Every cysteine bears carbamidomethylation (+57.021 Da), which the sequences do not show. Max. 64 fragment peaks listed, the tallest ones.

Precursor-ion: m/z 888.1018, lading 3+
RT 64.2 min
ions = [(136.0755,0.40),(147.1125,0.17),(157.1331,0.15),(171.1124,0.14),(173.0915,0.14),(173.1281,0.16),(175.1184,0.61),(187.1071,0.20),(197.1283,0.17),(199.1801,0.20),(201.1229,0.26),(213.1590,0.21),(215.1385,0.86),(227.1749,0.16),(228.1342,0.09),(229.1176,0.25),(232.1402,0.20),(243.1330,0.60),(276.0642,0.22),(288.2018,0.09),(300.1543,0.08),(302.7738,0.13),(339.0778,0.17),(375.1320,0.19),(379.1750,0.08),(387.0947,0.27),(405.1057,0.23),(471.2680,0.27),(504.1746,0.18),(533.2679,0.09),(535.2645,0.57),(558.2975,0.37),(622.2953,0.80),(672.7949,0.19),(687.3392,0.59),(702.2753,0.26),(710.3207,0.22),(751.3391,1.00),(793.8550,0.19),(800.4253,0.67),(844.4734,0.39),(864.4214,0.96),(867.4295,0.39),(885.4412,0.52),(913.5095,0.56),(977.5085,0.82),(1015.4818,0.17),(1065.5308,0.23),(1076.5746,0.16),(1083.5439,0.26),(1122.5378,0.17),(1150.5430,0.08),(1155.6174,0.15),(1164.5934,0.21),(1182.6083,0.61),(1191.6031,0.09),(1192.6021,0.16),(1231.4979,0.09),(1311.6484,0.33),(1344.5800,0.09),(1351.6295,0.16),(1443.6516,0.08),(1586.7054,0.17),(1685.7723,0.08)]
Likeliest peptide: EIIDSRGNPTVECDVLLESGVM[Oxidation]GR [0.80] or EILDSRGNPTVECDVLLESGVM[Oxidation]GR [0.15]
Measured neutral mass: 2661.284 Da
Peak assignments (first sequence):
173.1281: internal TV-CO
175.1184: y(1)
199.1801: internal II-CO
201.1229: internal TV
213.1590: internal VL
215.1385: a(2)
227.1749: internal II
229.1176: internal ID
232.1402: y(2)
243.1330: b(2)
276.0642: internal CD
375.1320: internal CDV
379.1750: y(3)
387.0947: internal ECD-H2O
405.1057: internal ECD
471.2680: y(5)-CH4SO
504.1746: internal VECD
533.2679: b(10)-H2O²⁺
535.2645: y(5)
558.2975: y(6)-CH4SO
622.2953: y(6)
687.3392: y(7)-CH4SO
702.2753: internal PTVECD
751.3391: y(7)
793.8550: b(14)²⁺
800.4253: y(8)-CH4SO
864.4214: y(8)
867.4295: b(8)-H2O
885.4412: b(8)
913.5095: y(9)-CH4SO
977.5085: y(9)
1065.5308: b(10)-H2O
1076.5746: y(10)
1083.5439: b(10)
1164.5934: b(11)-H2O
1182.6083: b(11)
1191.6031: y(11)
1311.6484: b(12)
1351.6295: y(12)
1586.7054: b(14)
1685.7723: b(15)

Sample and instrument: Proteolysis was carried out with trypsin. Acquired on Q Exactive.